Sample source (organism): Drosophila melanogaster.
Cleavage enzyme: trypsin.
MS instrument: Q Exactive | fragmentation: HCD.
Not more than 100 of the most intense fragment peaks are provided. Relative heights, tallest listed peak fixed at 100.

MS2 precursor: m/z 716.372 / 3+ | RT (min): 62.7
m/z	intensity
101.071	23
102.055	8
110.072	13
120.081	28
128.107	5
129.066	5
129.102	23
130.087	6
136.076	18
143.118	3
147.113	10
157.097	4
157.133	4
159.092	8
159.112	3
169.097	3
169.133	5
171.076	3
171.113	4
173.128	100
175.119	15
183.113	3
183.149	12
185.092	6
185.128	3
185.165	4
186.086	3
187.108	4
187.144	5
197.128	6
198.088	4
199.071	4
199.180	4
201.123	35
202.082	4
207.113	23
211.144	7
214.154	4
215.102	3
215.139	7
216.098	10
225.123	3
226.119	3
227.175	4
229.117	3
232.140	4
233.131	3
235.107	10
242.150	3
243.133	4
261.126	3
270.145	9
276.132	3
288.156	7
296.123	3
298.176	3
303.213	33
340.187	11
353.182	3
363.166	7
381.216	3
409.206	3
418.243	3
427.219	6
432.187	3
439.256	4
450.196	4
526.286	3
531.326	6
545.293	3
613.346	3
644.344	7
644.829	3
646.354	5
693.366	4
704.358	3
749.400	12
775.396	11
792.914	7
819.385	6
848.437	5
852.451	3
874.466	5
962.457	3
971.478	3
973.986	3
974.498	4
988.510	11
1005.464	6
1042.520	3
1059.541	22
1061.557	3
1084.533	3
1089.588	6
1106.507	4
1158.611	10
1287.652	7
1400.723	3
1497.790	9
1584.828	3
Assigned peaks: a2 (173.13), b2 (201.12), y2 (303.21), imm. F (120.08), imm. Q (101.07), internal SF-CO (207.11), y9 (1059.54), y1 (175.12), y13^2 (749.40), internal PI-CO (183.15), internal PIE (340.19), y6 (775.40), y8 (988.51), internal QS (216.10), internal SF (235.11), y10 (1158.61), b3-H2O (270.15), y13 (1497.79), imm. E (102.06), y11 (1287.65), internal PI (211.14), internal IE-CO (215.14), b3 (288.16), y14^2 (792.91), internal SFQ (363.17), internal SPIE (427.22), y4 (531.33), internal SP (185.09), y15-NH3^2 (848.44), y5 (646.35), y7 (874.47), internal QS-H2O (198.09), internal IE (243.13), internal VS (187.11), internal PIEV (439.26), internal SP-CO (157.10), internal SFQS (450.20), internal VA (171.11), internal EV (229.12), internal VA-CO (143.12), internal FQ (276.13), y3 (418.24), y14 (1584.83), b9-H2O (971.48), internal SPI (298.18), y9-NH3 (1042.52), internal VS-H2O (169.10), y17^2 (973.99), internal AN (186.09), internal IE-H2O (225.12), internal VS-CO (159.11), b2-H2O (183.11)
Best match: TVSFQSPIEVANVEDIDKR
Confidence: 99%
Elemental formula: C93H151N25O33
Calculated mass: 2146.0906 Da
Species: Drosophila melanogaster
Neutral mass: 2146.094 Da
Order not shown by the fragments: T1-V2, F4-Q5, P7-I8